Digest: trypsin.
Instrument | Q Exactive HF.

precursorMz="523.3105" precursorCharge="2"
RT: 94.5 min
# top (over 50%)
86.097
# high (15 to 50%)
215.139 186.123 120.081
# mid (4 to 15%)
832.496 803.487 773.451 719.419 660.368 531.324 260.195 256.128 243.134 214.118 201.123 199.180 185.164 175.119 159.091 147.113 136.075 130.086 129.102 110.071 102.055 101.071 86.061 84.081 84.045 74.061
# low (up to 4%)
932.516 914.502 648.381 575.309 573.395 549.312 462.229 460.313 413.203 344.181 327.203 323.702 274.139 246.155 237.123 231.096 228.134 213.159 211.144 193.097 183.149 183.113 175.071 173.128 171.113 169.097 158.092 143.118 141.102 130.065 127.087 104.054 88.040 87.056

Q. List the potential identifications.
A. LETELSLLK (confidence 0.99)

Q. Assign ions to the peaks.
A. immonium L/I = 86.10 | a2 = 215.14 | y1-H2O = 129.10 | immonium K-NH3 = 84.08 | b2 = 243.13 | y1 = 147.11 | immonium E-H2O = 84.05 | y7 = 803.49 | immonium E = 102.06 | y1-NH3 = 130.09 | y2 = 260.20 | immonium T = 74.06 | y5 = 573.40 | y4 = 460.31 | b3 = 344.18

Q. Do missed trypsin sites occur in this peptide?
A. No, none.

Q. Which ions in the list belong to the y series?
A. y1, y2, y4, y5 and y7.

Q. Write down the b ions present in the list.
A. b2 and b3.

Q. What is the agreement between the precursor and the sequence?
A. m/z calculated: 523.3106. Resulting error: -0.2 ppm.